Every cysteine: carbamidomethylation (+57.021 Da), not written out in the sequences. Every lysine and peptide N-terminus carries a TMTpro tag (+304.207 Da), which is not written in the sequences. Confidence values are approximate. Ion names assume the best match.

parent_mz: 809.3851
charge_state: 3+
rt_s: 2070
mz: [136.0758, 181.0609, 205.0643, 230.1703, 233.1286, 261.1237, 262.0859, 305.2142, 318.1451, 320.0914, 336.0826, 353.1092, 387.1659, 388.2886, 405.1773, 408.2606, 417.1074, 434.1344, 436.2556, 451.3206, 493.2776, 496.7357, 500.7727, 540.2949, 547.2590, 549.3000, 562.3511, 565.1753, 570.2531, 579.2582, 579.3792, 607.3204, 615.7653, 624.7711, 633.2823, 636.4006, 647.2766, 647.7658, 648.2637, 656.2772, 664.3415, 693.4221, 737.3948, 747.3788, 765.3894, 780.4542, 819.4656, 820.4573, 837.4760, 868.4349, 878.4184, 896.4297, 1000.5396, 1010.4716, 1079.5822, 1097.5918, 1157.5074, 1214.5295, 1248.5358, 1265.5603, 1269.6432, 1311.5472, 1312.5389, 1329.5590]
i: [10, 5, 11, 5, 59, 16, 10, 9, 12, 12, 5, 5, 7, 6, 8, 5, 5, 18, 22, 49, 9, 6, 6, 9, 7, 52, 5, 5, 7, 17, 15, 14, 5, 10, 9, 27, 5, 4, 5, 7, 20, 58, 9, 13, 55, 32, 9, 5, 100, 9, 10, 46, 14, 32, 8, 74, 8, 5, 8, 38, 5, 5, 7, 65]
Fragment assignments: y1 +K at 451.3206 | y2 +Q at 579.3792 | y3 +G at 636.4006 | y4 +G at 693.4221 | y5 +S at 780.4542 | y6 +G at 837.4760 | y7 +Y at 1000.5396 | y7++ at 500.7727 | y8 +P at 1097.5918 | y8++ at 549.3000 | y10 +GD at 1269.6432 | b1 +M at 436.2556 | b2 +G at 493.2776 | b4 +GG at 607.3204 | b5 +G at 664.3415 | b6 +T at 765.3894 | b7 +M at 896.4297 | b8 +N at 1010.4716 | b9 +M(+15.99) at 1157.5074 | b10 +G at 1214.5295 | b11 +D at 1329.5590 | y2-NH3 at 562.3511 | y6-H2O at 819.4656 | y6-NH3 at 820.4573 | y8-H2O at 1079.5822 | y8-H2O++ at 540.2949 | b6-H2O at 747.3788 | b7-H2O at 878.4184 | b11-CH4SO at 1265.5603 | b11-H2O at 1311.5472 | b11-NH3 at 1312.5389 | a1 at 408.2606 | a6 at 737.3948 | a7 at 868.4349 | internal-M(+15.99)G at 205.0643 | internal-PY-CO at 233.1286 | internal-PY at 261.1237 | internal-NM(+15.99) at 262.0859 | internal-PYG at 318.1451 | internal-M(+15.99)GD at 320.0914 | internal-PYGS at 405.1773 | internal-NM(+15.99)GD at 434.1344 | immonium Y at 136.0758 | cleaved tag at 305.2142
Top candidate: MGGGGTMNM(+15.99)GDPYGSGGQK 99%
Theoretical neutral mass: 2425.1321 Da | Bond coverage: 17 of 18 | From protein: Splicing factor, proline- and glutamine-rich (Sfpq, Q8VIJ6) | Position in protein: 604-622 | Species: Mus musculus | Residues the ladder does not order: none

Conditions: Source species: Mus musculus. Recorded for this sample: extract: streptavidin-enriched biotinylated proteins; fraction: fraction 7. Digestion was done with trypsin. The spectra were recorded with HCD fragmentation.